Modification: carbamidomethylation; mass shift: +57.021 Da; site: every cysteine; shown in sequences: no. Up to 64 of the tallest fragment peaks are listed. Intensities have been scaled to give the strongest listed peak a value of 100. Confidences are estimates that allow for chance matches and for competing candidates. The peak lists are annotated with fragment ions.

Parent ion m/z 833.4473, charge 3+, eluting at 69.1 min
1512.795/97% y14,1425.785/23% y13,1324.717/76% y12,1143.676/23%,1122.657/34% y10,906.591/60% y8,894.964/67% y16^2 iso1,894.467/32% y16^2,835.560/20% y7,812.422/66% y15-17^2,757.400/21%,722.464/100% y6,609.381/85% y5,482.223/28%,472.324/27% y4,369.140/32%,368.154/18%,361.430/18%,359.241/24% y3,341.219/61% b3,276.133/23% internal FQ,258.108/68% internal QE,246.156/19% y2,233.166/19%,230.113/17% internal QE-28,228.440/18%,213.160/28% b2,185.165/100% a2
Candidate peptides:
1. LVQEGAIFQSTSDSEAILHLIAR: 0.99
Precursor error: +1.0 ppm; Protein: Amidophosphoribosyltransferase (purF, A0A0H3C8U0); Location: 142-164; Species: Caulobacter vibrioides; Measured neutral mass: 2497.320 Da; Residues the ladder does not order: L1-V2, E4-I7, F8-Q9, S12-D13, S14-E15, A22-R23

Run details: Organism(s): Caulobacter vibrioides. Recorded for this sample: strain: NA1000 derivative; material: cells; extract: anti-FLAG co-immunoprecipitation after formaldehyde crosslinking. Proteins were subjected to digestion with trypsin. Mass spectrometer: Q Exactive Plus. Fragmentation method: HCD.